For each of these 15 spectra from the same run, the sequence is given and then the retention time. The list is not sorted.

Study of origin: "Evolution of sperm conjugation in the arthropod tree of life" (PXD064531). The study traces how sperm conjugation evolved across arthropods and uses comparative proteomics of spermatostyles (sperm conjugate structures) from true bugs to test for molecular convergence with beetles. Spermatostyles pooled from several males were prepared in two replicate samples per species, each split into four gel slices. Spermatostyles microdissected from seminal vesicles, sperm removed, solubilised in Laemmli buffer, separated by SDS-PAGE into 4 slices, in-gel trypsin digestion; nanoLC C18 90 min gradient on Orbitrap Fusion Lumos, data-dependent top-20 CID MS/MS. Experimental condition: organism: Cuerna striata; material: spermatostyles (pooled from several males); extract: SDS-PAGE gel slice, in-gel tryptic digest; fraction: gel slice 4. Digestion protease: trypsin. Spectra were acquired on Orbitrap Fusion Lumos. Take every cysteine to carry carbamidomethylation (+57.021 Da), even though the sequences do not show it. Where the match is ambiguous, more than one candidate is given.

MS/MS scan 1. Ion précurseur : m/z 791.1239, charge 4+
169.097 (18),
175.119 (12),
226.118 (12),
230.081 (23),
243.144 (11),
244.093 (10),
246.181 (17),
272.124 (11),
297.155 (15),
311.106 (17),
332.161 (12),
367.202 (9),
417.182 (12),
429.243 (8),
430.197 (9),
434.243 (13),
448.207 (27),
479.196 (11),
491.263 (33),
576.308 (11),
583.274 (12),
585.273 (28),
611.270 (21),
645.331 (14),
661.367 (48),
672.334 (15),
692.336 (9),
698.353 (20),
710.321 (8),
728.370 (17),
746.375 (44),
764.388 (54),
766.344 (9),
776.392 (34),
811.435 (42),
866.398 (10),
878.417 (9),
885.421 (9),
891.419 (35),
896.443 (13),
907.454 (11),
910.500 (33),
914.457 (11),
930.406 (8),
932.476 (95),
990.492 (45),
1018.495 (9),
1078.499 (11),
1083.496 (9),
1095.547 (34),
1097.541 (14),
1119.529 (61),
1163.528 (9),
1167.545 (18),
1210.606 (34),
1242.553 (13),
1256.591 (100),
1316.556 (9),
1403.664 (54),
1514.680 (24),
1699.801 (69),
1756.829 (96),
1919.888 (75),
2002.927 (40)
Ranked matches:
* KNSVFSTPAYM[+15.9949]YGPAQFHEVDDGIGGMVK 99%
Fragment matches: {"internal PA": 169.097, "b2-NH3": 226.118, "b2": 243.144, "y2": 246.181, "internal PAQ": 297.155, "internal YM[+15.9949]": 311.106, "internal PAY": 332.161, "b4": 429.243, "y4": 434.243, "internal PAYM[+15.9949]": 479.196, "y5": 491.263, "b5": 576.308, "b6-H2O": 645.331, "y7": 661.367, "internal PAQFHE": 710.321, "b7-H2O": 746.375, "b7": 764.388, "y8": 776.392, "y9": 891.419, "b9-H2O": 914.457, "b9": 932.476, "y10": 990.492, "b10": 1095.547, "y11": 1119.529, "b22-NH3^2": 1242.553, "y12": 1256.591, "y13": 1403.664, "y14-NH3": 1514.680, "y16": 1699.801, "y17": 1756.829, "y18": 1919.888, "y19-CH4SO": 2002.927}
RT: 87.0 min

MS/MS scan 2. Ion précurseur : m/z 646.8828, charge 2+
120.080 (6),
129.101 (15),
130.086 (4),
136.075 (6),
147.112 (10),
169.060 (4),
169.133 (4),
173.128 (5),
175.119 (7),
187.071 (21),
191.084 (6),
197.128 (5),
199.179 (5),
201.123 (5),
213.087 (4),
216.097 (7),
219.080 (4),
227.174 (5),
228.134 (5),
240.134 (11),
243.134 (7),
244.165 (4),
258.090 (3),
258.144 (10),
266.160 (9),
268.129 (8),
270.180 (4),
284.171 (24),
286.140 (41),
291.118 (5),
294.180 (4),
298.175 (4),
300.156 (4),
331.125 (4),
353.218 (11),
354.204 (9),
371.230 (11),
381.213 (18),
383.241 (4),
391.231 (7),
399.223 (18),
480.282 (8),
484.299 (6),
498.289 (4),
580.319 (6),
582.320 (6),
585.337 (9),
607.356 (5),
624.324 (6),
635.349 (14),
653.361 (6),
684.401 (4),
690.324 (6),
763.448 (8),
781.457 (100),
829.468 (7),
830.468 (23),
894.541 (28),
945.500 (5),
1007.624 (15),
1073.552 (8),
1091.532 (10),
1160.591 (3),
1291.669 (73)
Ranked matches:
* EGVILPVTTVHK 99%
Fragment matches: {"y1-H2O": 129.101, "y1-NH3": 130.086, "y1": 147.112, "b2-H2O": 169.060, "internal PV-CO": 169.133, "internal VT-CO": 173.128, "b2": 187.071, "internal PV": 197.128, "internal IL-CO": 199.179, "internal VT": 201.123, "internal IL": 227.174, "a3": 258.144, "y2-H2O": 266.160, "b3-H2O": 268.129, "internal GVI": 270.180, "y2": 284.171, "b3": 286.140, "internal PVT": 298.175, "a4": 371.230, "b4-H2O": 381.213, "y3": 383.241, "y7^2": 391.231, "b4": 399.223, "internal PVTTV": 498.289, "y5": 585.337, "internal PVTTVH": 635.349, "y6": 684.401, "y7-H2O": 763.448, "y7": 781.457, "y8": 894.541, "y9": 1007.624}
RT: 61.1 min

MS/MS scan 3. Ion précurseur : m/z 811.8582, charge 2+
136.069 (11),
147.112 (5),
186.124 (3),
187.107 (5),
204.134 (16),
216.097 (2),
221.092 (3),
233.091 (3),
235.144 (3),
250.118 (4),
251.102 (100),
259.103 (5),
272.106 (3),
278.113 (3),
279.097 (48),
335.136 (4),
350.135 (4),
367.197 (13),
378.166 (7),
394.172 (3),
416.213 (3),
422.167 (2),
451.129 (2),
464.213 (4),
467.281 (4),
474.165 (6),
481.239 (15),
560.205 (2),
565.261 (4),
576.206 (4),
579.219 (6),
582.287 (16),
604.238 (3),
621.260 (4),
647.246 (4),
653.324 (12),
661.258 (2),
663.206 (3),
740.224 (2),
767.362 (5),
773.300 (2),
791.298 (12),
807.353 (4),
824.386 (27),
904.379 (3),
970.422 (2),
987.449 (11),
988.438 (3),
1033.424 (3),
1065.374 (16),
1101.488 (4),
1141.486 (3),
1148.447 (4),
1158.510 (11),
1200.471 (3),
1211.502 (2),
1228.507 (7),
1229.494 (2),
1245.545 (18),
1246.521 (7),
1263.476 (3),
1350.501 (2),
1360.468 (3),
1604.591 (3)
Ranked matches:
* DYVSGNYGNATNYGK 99%
Fragment matches: {"y1": 147.112, "y2-H2O": 186.124, "y2-NH3": 187.107, "y2": 204.134, "internal TN": 216.097, "internal YG": 221.092, "internal NY-CO": 250.118, "a2": 251.102, "internal SGN": 259.103, "internal NY": 278.113, "b2": 279.097, "internal GNY": 335.136, "y3": 367.197, "b3": 378.166, "internal SGNY": 422.167, "y4-NH3": 464.213, "y4": 481.239, "y5-NH3": 565.261, "y5": 582.287, "y6": 653.324, "y7": 767.362, "y8-NH3": 807.353, "y8": 824.386, "y9-NH3": 970.422, "y9": 987.449, "y10": 1101.488, "y11-NH3": 1141.486, "y11": 1158.510, "y12": 1245.545}
RT: 55.5 min

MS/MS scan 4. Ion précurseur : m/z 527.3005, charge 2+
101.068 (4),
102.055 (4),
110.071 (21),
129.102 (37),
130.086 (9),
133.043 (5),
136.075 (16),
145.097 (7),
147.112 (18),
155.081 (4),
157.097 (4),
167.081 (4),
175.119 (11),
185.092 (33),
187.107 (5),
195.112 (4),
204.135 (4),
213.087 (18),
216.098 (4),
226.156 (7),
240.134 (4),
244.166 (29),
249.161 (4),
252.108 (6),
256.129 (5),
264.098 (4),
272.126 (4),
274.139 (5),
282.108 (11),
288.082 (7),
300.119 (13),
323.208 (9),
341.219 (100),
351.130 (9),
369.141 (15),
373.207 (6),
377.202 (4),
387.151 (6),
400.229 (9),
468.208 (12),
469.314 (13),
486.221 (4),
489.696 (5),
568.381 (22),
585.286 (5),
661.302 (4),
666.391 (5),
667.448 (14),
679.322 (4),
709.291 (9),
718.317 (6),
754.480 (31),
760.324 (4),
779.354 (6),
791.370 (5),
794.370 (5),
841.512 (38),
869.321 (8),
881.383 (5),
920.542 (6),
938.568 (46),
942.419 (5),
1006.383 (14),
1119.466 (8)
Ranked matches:
* DPSSVVKPPK 99%
Fragment matches: {"y1-H2O": 129.102, "y1-NH3": 130.086, "y1": 147.112, "a2": 185.092, "internal SV": 187.107, "internal PP": 195.112, "b2": 213.087, "y2-H2O": 226.156, "y2": 244.166, "internal SSV-H2O": 256.129, "a3": 272.126, "internal SSV": 274.139, "b3-H2O": 282.108, "b3": 300.119, "y3-H2O": 323.208, "y3": 341.219, "b4-H2O": 369.141, "internal SSVV": 373.207, "b4": 387.151, "b5-H2O": 468.208, "y4": 469.314, "b5": 486.221, "y5": 568.381, "b6": 585.286, "y6": 667.448, "y7": 754.480, "y8": 841.512, "y9": 938.568}
RT: 37.3 min

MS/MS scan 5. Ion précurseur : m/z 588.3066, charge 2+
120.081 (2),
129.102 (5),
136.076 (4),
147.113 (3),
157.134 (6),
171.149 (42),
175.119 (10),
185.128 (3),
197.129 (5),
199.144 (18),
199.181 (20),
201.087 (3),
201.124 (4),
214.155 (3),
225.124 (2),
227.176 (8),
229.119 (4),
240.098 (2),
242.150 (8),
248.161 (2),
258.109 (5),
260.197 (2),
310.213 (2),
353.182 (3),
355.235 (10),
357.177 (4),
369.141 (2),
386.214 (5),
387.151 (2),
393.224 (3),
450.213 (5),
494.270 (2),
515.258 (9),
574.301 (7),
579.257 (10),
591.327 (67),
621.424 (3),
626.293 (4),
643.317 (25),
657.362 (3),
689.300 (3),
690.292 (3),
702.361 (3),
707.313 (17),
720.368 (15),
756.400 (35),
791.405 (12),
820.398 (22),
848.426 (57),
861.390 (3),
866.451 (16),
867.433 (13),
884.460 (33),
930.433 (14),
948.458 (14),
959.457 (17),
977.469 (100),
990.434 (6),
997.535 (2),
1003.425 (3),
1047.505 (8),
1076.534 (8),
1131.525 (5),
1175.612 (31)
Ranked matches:
* VVEGAEPTAFR 99%
Fragment matches: {"immonium F": 120.081, "a2": 171.149, "y1": 175.119, "b2": 199.144, "internal AE": 201.087, "internal VE-CO": 201.124, "internal VE": 229.119, "internal EGA-H2O": 240.098, "internal EGA": 258.109, "internal VEGA": 357.177, "internal EGAE": 387.151, "y3": 393.224, "y4": 494.270, "y5-NH3": 574.301, "y5": 591.327, "y6-H2O": 702.361, "y6": 720.368, "y7": 791.405, "y8": 848.426, "y9-H2O": 959.457, "y9": 977.469, "y10": 1076.534, "precursor": 1175.612}
RT: 51.9 min

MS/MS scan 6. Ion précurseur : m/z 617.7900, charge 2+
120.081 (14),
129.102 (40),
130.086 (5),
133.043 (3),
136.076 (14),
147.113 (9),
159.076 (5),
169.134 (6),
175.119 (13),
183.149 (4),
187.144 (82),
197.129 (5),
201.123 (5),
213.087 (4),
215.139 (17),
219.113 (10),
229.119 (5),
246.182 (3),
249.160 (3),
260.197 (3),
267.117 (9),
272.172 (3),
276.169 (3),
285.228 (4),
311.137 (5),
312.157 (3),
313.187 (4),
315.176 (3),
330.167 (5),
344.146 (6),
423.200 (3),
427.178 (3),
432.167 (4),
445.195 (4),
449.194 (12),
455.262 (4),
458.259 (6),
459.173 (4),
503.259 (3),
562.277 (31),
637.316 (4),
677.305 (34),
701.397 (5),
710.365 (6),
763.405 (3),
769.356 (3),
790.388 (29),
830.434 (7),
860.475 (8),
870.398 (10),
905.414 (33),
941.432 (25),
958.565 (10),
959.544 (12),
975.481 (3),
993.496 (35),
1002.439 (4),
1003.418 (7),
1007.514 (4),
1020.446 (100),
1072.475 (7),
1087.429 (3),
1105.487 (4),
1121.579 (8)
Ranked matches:
* TLDDLDINCR 99%
Fragment matches: {"immonium C(cam)": 133.043, "y1": 175.119, "a2": 187.144, "b2-H2O": 197.129, "internal LD-CO": 201.123, "b2": 215.139, "internal LD": 229.119, "b3-H2O": 312.157, "b3": 330.167, "internal LDD": 344.146, "b4-H2O": 427.178, "y3-NH3": 432.167, "b4": 445.195, "y3": 449.194, "internal DDLD": 459.173, "y4": 562.277, "y5": 677.305, "y6": 790.388, "y7": 905.414, "y8-H2O": 1002.439, "y8-NH3": 1003.418, "y8": 1020.446}
RT: 64.5 min

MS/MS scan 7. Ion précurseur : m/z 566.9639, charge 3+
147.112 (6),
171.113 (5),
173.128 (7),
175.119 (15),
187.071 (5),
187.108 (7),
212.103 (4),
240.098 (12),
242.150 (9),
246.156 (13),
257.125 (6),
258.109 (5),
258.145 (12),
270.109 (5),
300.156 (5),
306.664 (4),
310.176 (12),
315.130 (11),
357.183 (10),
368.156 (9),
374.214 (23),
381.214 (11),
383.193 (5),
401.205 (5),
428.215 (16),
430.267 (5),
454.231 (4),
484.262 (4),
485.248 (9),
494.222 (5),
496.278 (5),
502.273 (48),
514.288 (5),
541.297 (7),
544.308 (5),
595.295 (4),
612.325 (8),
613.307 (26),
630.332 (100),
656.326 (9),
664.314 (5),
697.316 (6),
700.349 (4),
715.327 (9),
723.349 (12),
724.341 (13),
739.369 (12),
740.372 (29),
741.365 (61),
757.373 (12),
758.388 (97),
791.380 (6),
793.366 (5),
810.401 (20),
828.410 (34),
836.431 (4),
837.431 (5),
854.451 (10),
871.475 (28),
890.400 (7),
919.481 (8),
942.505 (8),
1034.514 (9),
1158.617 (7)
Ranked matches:
* LGEQLDTALQQQQAR 99%
Fragment matches: {"b2": 171.113, "y1": 175.119, "internal GE": 187.071, "internal EQ-H2O": 240.098, "internal QL": 242.150, "y2": 246.156, "internal QQ": 257.125, "internal EQ": 258.109, "b3": 300.156, "internal GEQ": 315.130, "y3": 374.214, "internal LDTA": 401.205, "b4": 428.215, "y4-H2O": 484.262, "y4-NH3": 485.248, "y4": 502.273, "b5": 541.297, "y5-NH3": 613.307, "y5": 630.332, "b6": 656.326, "b7-H2O": 739.369, "y6-NH3": 741.365, "b7": 757.373, "y6": 758.388, "b8-H2O": 810.401, "b8": 828.410, "y7-NH3": 854.451, "y7": 871.475, "y8": 942.505}
RT: 64.8 min

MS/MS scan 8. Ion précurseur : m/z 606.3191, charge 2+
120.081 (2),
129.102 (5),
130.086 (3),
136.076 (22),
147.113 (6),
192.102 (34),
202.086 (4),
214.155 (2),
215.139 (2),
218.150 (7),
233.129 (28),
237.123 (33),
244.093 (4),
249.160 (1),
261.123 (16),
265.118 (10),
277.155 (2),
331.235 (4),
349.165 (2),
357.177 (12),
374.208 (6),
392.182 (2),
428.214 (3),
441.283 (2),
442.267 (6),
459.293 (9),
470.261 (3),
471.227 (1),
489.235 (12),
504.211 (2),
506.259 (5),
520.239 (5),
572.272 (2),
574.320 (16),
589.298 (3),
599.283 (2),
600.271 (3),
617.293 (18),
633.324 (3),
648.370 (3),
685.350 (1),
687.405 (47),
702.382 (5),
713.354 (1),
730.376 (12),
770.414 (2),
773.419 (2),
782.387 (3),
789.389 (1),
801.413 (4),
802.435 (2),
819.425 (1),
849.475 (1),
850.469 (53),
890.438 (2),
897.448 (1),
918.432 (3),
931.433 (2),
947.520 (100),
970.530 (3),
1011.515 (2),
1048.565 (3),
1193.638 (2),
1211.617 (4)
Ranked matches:
* YTPYLDQIAK 99%
Fragment matches: {"y1-H2O": 129.102, "y1-NH3": 130.086, "immonium Y": 136.076, "y1": 147.113, "y2": 218.150, "internal PY-CO": 233.129, "a2": 237.123, "internal DQ": 244.093, "internal YL-CO": 249.160, "internal PY": 261.123, "b2": 265.118, "internal YL": 277.155, "y3": 331.235, "internal LDQ": 357.177, "internal PYL": 374.208, "internal YLD": 392.182, "internal DQIA": 428.214, "y4-H2O": 441.283, "y4-NH3": 442.267, "y4": 459.293, "internal LDQI": 470.261, "internal PYLD": 489.235, "internal YLDQ": 520.239, "y5": 574.320, "internal PYLDQ": 617.293, "y6": 687.405, "internal PYLDQI": 730.376, "y7": 850.469, "y8": 947.520, "y9": 1048.565}
RT: 68.6 min

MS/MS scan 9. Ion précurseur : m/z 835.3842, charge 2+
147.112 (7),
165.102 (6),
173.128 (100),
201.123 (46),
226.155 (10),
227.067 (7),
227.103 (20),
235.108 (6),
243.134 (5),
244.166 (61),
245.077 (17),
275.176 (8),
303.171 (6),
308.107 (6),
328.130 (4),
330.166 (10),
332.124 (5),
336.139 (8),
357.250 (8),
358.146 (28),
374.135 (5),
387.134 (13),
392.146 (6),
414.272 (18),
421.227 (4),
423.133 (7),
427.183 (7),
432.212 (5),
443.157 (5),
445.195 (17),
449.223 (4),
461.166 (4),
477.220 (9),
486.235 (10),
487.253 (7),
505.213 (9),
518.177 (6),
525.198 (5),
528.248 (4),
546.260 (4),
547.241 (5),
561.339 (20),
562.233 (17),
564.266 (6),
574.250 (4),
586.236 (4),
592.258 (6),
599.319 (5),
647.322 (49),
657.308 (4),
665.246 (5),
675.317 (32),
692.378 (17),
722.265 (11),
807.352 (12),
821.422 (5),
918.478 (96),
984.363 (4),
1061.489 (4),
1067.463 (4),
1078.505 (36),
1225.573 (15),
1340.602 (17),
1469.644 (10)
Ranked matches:
* SLEDFCPEMFGLPK 99%
Fragment matches: {"y1": 147.112, "a2": 173.128, "b2": 201.123, "y2-H2O": 226.155, "internal ED-H2O": 227.067, "internal PE": 227.103, "internal LE": 243.134, "y2": 244.166, "internal ED": 245.077, "internal FC": 308.107, "b3": 330.166, "internal MFG": 336.139, "y3": 357.250, "internal EDF-H2O": 374.135, "internal CPE": 387.134, "internal EDF": 392.146, "y4": 414.272, "internal DFC": 423.133, "b4-H2O": 427.183, "b4": 445.195, "internal MFGL": 449.223, "internal PEMF": 505.213, "internal CPEM": 518.177, "y5": 561.339, "internal PEMFG": 562.233, "a5": 564.266, "b5-H2O": 574.250, "b5": 592.258, "internal PEMFGL": 675.317, "y6": 692.378, "y7": 821.422, "y8": 918.478, "y9-NH3": 1061.489, "y9": 1078.505, "y10": 1225.573, "y11": 1340.602, "y12": 1469.644}
RT: 102.2 min

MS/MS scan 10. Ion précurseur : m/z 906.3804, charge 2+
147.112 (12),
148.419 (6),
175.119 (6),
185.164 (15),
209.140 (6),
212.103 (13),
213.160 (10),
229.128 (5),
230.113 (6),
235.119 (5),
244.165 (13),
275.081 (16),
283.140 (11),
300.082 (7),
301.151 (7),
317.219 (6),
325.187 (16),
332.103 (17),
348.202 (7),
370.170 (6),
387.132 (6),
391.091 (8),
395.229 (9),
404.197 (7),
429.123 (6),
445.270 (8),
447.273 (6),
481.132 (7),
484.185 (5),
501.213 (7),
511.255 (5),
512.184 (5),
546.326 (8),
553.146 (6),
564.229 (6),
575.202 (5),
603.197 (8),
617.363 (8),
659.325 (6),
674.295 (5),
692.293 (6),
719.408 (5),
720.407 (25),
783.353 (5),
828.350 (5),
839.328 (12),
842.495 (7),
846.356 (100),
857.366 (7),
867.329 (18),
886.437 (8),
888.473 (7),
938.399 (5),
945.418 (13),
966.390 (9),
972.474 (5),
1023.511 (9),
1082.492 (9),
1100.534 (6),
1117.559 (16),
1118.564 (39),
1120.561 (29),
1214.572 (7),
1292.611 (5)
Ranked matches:
* DDCEPIHVPGQCCPK 99%
Fragment matches: {"y1": 147.112, "y2": 244.165, "internal PGQ": 283.140, "internal PIH": 348.202, "internal CEP": 387.132, "b3": 391.091, "y3": 404.197, "internal PIHV": 447.273, "y4": 564.229, "internal PGQCC": 603.197, "y5": 692.293, "a7": 839.328, "y7": 846.356, "b7": 867.329, "a8": 938.399, "y8": 945.418, "b8": 966.390, "y9": 1082.492, "y11": 1292.611}
RT: 53.4 min

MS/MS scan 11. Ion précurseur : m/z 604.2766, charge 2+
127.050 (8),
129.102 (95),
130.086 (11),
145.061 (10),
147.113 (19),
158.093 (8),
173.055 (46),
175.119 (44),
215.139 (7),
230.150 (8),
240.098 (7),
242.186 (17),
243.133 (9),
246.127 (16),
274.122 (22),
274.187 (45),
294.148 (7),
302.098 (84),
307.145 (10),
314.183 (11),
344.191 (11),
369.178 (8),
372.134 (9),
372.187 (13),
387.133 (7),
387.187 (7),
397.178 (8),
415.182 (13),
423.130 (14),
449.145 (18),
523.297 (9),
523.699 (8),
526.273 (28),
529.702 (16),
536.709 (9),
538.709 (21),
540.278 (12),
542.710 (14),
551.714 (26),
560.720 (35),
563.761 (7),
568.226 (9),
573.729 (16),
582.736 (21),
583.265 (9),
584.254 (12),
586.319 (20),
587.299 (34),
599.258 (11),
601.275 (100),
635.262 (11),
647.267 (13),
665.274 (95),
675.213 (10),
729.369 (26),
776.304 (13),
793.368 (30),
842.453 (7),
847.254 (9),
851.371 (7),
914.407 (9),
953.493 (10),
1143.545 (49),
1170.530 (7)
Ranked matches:
* GDELKPCNM[+15.9949]K 99%
Fragment matches: {"y1-H2O": 129.102, "y1-NH3": 130.086, "a2": 145.061, "y1": 147.113, "b2": 173.055, "y2-CH4SO": 230.150, "y2": 294.148, "b3": 302.098, "y3-CH4SO": 344.191, "internal PCN": 372.134, "a4": 387.187, "b4": 415.182, "y4": 568.226, "y5-CH4SO": 601.275, "y5": 665.274, "y6-CH4SO": 729.369, "y6": 793.368, "y7-CH4SO": 842.453, "b8": 914.407}
RT: 33.2 min

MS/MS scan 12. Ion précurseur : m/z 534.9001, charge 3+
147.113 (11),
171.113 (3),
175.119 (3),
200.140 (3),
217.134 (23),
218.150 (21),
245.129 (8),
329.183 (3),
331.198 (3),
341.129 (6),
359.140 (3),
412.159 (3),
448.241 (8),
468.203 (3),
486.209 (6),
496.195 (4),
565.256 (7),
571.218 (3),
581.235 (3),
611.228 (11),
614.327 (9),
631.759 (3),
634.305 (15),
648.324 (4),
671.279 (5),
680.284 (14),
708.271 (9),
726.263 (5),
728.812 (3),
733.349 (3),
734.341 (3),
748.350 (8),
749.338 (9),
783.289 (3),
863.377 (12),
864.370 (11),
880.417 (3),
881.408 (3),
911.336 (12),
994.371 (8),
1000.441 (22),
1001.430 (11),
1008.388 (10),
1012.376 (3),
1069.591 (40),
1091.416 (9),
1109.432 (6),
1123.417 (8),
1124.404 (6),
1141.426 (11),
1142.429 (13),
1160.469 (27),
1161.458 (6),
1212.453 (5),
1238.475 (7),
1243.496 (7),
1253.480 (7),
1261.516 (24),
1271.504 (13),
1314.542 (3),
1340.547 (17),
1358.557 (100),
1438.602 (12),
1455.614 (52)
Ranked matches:
* FPPTCHDNGETEAK 99%
Fragment matches: {"y1": 147.113, "y2-H2O": 200.140, "a2": 217.134, "y2": 218.150, "b2": 245.129, "y3-H2O": 329.183, "internal PTC-H2O": 341.129, "internal PTC": 359.140, "y4": 448.241, "internal PTCH": 496.195, "internal PTCHD": 611.228, "y6": 634.305, "y12-NH3^2": 671.279, "y7": 748.350, "y8": 863.377, "y9": 1000.441, "y10": 1160.469, "y11-H2O": 1243.496, "y11": 1261.516, "y12-H2O": 1340.547, "y12": 1358.557, "y13-NH3": 1438.602, "y13": 1455.614}
RT: 35.6 min

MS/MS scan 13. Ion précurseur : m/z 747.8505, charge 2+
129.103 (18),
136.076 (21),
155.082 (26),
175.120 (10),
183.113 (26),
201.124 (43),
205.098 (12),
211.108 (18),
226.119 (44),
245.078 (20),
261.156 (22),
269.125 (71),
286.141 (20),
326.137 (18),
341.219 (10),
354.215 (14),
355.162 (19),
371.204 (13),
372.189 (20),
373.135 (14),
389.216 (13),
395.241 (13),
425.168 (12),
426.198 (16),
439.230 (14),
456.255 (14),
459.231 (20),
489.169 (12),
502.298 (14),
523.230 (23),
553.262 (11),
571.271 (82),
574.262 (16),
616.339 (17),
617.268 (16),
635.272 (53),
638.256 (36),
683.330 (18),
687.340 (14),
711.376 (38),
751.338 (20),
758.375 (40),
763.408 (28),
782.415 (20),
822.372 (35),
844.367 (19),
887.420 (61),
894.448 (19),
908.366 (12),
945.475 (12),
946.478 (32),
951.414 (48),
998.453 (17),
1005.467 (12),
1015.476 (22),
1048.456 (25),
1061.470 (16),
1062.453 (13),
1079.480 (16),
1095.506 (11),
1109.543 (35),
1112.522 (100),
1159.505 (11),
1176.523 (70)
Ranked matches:
* EVDEQMFNIQNK 99%
Fragment matches: {"y1-H2O": 129.103, "a2": 201.124, "b2-H2O": 211.108, "y2": 261.156, "b3-H2O": 326.137, "y3-H2O": 371.204, "y3-NH3": 372.189, "y3": 389.216, "y4": 502.298, "y5": 616.339, "y11^2": 683.330, "y6": 763.408, "y7": 894.448, "y8-NH3": 1005.467}
Another precursor seems to contribute: FGIPQEAIDSM[+15.9949]NR (2+, m/z 747.36): y1 175.120, b2 205.098, y4 523.230, y5 638.256, y6 751.338, y7 822.372, y8 951.414, y9 1079.480, y10 1176.523
RT: 68.9 min

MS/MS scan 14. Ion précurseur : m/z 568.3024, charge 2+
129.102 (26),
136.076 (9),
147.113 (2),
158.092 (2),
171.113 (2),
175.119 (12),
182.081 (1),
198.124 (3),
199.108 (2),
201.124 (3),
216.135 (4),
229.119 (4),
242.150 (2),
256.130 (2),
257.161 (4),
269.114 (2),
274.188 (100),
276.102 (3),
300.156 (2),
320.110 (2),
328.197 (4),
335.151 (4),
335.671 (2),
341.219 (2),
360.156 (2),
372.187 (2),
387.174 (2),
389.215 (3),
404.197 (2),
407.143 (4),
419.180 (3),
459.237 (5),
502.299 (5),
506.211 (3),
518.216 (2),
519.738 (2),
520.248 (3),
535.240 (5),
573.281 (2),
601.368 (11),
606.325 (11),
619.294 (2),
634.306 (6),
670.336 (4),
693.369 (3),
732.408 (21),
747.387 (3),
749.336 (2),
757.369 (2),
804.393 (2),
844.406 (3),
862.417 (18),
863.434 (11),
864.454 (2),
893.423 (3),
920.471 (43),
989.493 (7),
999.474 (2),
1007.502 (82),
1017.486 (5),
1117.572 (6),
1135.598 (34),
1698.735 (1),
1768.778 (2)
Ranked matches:
* KSGMMVIDVR 99%
Fragment matches: {"y1-NH3": 158.092, "y1": 175.119, "b2-H2O": 198.124, "b2-NH3": 199.108, "internal ID-CO": 201.124, "b2": 216.135, "internal ID": 229.119, "b3-NH3": 256.130, "y2-NH3": 257.161, "y2": 274.188, "internal SGM": 276.102, "internal GMM": 320.110, "y3-NH3": 372.187, "b4-NH3": 387.174, "y3": 389.215, "b4": 404.197, "internal SGMM": 407.143, "internal GMMV": 419.180, "y4": 502.299, "b5-NH3": 518.216, "b5": 535.240, "y5": 601.368, "b6": 634.306, "y6": 732.408, "b7": 747.387, "b8-H2O": 844.406, "b8": 862.417, "y8": 920.471, "y9-H2O": 989.493, "y9": 1007.502, "precursor": 1135.598}
RT: 56.5 min

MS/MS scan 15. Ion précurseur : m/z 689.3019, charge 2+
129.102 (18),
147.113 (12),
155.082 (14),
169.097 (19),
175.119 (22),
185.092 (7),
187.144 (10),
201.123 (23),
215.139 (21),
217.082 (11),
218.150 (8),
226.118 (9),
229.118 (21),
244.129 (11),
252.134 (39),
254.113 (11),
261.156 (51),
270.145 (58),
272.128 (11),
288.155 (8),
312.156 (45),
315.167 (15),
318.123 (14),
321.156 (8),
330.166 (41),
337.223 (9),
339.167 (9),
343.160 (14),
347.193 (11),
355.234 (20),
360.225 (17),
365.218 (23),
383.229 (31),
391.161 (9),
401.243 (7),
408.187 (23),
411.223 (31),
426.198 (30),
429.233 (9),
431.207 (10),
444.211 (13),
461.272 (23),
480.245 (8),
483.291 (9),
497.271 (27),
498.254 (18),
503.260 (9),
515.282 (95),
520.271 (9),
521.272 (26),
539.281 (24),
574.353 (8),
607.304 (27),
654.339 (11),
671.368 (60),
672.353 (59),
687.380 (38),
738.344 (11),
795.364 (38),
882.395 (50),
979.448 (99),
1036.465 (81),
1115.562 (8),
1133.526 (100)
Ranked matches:
* DEPGPSGMSSSQAK 99%
Fragment matches: {"y1-H2O": 129.102, "y1": 147.113, "y2-NH3": 201.123, "a2": 217.082, "y2": 218.150, "internal PGP": 252.134, "internal PGPS": 339.167, "y5": 520.271, "y6": 607.304, "y7": 738.344, "y8": 795.364, "y9": 882.395, "y10": 979.448, "y11": 1036.465, "y12": 1133.526}
RT: 35.5 min